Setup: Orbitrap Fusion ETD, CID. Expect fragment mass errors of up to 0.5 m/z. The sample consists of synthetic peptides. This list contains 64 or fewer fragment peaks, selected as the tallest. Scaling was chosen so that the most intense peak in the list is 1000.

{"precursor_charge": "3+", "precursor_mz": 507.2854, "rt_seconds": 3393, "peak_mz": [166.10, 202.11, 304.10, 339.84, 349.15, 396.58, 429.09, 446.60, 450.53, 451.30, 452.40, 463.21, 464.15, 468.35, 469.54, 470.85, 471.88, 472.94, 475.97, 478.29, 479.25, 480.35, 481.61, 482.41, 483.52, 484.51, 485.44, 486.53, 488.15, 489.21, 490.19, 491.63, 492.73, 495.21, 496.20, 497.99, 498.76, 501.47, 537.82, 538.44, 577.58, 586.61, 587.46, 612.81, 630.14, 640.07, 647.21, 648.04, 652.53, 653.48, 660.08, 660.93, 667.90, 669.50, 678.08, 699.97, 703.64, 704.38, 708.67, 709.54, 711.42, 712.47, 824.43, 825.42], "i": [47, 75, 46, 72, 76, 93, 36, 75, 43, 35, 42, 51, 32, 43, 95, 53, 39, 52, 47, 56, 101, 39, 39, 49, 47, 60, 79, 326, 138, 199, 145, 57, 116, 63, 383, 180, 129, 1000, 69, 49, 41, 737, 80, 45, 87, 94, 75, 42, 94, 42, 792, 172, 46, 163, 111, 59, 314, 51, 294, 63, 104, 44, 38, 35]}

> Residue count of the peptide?
A total of 12 residues.

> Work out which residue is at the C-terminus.
Phenylalanine (F)

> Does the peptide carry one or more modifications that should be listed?
None to report.

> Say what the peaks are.
166.10	y1 +F
711.42	y5
824.43	y6 +L
537.82	y8++ +HL
586.61	y9++ +P
660.08	y10++ +F
703.64	y11++ +S
202.11	b2 +NS
349.15	b3 +F
486.53	b8++
678.08	b11++ +RLL
469.54	y7++ or y11+++
501.47	p-H2O+++
712.47	y5 13C

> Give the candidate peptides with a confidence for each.
NSFPHLLYRLLF - 99%

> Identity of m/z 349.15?
Ion b3 is the peak at m/z 349.15: the first 3 residues (NSF), charge 1+.

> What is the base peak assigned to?
m/z 501.47 is assigned as p-H2O+++, that is, the whole peptide after loss of water.

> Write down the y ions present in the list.
y1, y5, y6, y8, y9, y10 and y11.

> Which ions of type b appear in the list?
b2, b3, b8 and b11.